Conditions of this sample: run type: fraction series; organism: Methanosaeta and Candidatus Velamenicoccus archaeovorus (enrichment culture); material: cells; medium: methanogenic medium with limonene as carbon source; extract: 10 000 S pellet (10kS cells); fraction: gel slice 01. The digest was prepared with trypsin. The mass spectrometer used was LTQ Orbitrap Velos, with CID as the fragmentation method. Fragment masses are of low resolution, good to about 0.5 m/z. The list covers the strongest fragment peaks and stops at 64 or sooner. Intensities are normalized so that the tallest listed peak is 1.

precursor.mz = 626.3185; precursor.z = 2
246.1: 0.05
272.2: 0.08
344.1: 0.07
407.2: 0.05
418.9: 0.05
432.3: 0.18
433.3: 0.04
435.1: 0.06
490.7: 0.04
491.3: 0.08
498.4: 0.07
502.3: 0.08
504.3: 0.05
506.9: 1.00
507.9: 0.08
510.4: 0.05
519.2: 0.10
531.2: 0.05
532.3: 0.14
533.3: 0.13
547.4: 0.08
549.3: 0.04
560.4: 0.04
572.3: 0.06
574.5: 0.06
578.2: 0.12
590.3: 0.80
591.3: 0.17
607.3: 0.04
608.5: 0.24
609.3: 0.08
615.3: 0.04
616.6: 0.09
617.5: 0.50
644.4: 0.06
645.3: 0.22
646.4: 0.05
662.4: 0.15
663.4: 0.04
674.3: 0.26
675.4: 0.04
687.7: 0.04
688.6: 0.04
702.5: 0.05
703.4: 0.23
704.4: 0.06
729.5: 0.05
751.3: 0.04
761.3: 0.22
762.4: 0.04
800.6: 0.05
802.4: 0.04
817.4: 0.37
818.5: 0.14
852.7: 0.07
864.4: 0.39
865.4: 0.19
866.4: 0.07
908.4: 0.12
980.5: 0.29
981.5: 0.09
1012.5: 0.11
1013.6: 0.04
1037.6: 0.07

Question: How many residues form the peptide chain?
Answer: 12 residues in total.

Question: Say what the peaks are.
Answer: 246.1 -> y2, 272.2 -> b3, 407.2 -> a4, 432.3 -> y4, 433.3 -> y4+i, 490.7 -> y9²⁺, 531.2 -> b5-H2O, 532.3 -> b5-NH3, 533.3 -> y5, 547.4 -> y10²⁺, 549.3 -> b5, 572.3 -> y6-H2O, 590.3 -> y6, 591.3 -> y6+i, 617.5 -> precursor-H2O²⁺, 644.4 -> b6-H2O, 645.3 -> b6-NH3, 646.4 -> b6-NH3+i, 662.4 -> b6, 663.4 -> b6+i, 703.4 -> y7, 704.4 -> y7+i, 802.4 -> b8-H2O, 817.4 -> y8, 818.5 -> y8+i, 980.5 -> y9, 981.5 -> y9+i

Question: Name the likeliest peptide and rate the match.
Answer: TGLYNLGTGEAR, probability 99%

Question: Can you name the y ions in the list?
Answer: y2, y4, y5, y6, y7, y8, y9 and y10.

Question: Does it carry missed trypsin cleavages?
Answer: No missed cleavages.

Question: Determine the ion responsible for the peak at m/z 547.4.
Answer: The peak at m/z 547.4 is y10²⁺: the last 10 residues (LYNLGTGEAR), charge 2+.